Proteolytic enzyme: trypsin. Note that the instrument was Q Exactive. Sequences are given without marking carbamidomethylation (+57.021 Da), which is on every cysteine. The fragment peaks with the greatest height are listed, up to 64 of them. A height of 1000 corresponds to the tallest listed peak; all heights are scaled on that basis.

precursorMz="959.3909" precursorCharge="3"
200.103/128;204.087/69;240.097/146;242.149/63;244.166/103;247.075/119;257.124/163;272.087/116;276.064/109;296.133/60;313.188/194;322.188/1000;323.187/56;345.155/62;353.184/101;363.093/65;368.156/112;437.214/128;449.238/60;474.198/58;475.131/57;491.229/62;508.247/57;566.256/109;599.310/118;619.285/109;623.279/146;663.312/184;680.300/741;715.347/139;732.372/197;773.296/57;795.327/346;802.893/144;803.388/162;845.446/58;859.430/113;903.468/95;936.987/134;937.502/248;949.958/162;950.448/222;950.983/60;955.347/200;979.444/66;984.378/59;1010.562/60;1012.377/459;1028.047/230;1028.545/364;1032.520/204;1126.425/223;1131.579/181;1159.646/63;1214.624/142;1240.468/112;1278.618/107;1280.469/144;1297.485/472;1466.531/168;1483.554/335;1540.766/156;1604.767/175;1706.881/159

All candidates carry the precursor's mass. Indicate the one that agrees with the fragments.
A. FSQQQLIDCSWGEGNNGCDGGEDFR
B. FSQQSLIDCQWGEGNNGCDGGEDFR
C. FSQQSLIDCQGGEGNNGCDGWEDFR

The peptide is FSQQQLIDCSWGEGNNGCDGGEDFR (A).

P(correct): 0.99
Labelled peaks: internal QL 242.149 | internal QQ 257.124 | internal DC 276.064 | y2 322.188 | b3-H2O 345.155 | y3 437.214 | b4-NH3 474.198 | b4 491.229 | y4 566.256 | b5 619.285 | y5 623.279 | y6 680.300 | b6-NH3 715.347 | b6 732.372 | y7 795.327 | b7 845.446 | y8 955.347 | y9 1012.377 | y10 1126.425 | y11 1240.468 | y12-NH3 1280.469 | y12 1297.485 | y14-NH3 1466.531 | y14 1483.554